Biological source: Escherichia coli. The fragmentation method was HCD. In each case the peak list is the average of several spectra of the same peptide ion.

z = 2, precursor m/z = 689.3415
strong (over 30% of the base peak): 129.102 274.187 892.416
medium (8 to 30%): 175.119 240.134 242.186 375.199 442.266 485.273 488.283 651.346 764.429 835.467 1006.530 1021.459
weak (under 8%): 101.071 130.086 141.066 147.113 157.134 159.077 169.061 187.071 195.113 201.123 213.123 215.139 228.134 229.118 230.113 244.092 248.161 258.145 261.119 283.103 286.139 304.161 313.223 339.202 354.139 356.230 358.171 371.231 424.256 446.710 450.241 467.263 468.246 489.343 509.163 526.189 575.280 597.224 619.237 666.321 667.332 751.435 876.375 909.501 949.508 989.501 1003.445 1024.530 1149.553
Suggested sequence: ADGQGNAIYLAER
Probability: 99%
Formula: C58H92N18O21
Species: Escherichia coli
Residues whose order the peaks leave open: A1-D2
Fragment ions: {"y(5)": 651.346, "y(9)": 1006.530, "y(6)": 764.429, "y(1)": 175.119, "y(7)": 835.467, "y(3)": 375.199, "y(4)": 488.283, "y(8)": 949.508, "b(2)": 187.071, "b(4)-H2O": 354.139, "immonium Q": 101.071, "b(6)-NH3": 526.189, "y(2)": 304.161, "b(3)": 244.092, "y(9)-NH3": 989.501, "b(7)-NH3": 597.224, "a(2)": 159.077, "b(2)-H2O": 169.061, "y(3)-NH3": 358.171}